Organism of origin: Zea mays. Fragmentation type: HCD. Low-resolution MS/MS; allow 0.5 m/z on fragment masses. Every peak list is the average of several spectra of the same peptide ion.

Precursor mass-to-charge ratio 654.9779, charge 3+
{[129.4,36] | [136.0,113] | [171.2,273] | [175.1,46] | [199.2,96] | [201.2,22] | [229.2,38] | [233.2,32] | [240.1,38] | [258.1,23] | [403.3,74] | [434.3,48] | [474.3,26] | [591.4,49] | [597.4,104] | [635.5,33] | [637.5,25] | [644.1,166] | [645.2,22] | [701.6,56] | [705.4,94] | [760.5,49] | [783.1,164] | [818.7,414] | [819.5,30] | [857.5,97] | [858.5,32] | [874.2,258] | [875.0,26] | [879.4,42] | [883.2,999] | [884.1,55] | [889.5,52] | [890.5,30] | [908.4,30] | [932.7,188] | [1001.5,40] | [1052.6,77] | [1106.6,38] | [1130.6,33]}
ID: VVEAYDREGSPYYSTAR
Posterior probability: 0.99
Mods: none; Formula: C86H127N23O30; Theoretical neutral mass: 1961.9119 Da; Share of listed intensity explained: 79%; Cleavages seen: 12 of 16; Residues the ladder does not order: E8-S10, S14-A16
Fragment annotation:
y1: 175.1
y4: 434.3
y5: 597.4
y6: 760.5
y7: 857.5
y10: 1130.6
y11^2: 644.1
y12^2: 701.6
y13^2: 783.1
y14^2: 818.7
y15^2: 883.2
y16^2: 932.7
b2: 199.2
b10: 1106.6
y2-17: 229.2
y15-18^2: 874.2
a2: 171.2
immonium Y: 136.0
y7 iso1: 858.5